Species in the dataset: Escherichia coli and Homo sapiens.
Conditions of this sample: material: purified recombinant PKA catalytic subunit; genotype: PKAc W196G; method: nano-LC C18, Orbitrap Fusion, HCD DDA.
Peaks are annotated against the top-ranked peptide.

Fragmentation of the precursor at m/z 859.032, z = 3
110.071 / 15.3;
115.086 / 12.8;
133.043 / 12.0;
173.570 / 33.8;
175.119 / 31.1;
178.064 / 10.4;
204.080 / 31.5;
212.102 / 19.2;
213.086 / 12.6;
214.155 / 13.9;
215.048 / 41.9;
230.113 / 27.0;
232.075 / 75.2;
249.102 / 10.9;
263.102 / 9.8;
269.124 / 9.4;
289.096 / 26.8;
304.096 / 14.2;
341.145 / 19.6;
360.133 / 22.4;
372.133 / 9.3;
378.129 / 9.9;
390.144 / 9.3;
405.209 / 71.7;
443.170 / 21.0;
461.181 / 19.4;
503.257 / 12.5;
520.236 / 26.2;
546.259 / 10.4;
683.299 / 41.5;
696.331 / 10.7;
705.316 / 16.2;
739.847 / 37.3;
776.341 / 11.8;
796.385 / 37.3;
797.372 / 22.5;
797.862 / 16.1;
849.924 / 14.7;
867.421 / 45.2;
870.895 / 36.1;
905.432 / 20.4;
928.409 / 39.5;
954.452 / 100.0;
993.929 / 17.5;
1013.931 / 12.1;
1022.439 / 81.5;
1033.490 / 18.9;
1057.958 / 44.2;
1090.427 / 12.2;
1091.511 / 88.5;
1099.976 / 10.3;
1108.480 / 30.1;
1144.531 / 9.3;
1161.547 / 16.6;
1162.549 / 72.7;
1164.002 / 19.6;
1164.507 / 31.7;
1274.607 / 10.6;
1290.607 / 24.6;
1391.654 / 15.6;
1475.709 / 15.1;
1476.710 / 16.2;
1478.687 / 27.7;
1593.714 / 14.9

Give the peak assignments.
954.452 [y8], 1091.511 [y9], 1022.439 [y18++], 232.075 [b2], 1162.549 [y10], 405.209 [y3], 867.421 [y7], 1057.958 [y19++], 683.299 [y5], 928.409 [y16++], 739.847 [y13++], 796.385 [y6], 870.895 [y15++], 1164.507 [y21-NH3++ isotope], 204.080 [a2], 175.119 [y1], 1108.480 [y20++], 1478.687 [y13], 230.113 [internal QT], 289.096 [internal C[+57.0215]Q], 520.236 [y4], 1290.607 [y11], 360.133 [b3], 443.170 [b4-H2O], 1164.002 [y21-NH3++], 461.181 [b4], 212.102 [internal QT-H2O], 993.929 [y17++], 1391.654 [y12], 110.071 [immonium H], 1593.714 [y14], 304.096 [internal GMD], 1013.931 [y18-NH3++], 133.043 [immonium C(cam)], 696.331 [y12++], 546.259 [y9++], 1099.976 [y20-NH3++], 378.129 [internal DFD], 263.102 [internal DF], 390.144 [internal C[+57.0215]QT], 372.133 [internal C[+57.0215]QT-H2O], 1144.531 [y10-H2O]

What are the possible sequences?
1. AC[+57.0215]QTAGMDFDSTQAHSALYDTER, probability 99%

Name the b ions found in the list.
b2, b3 and b4.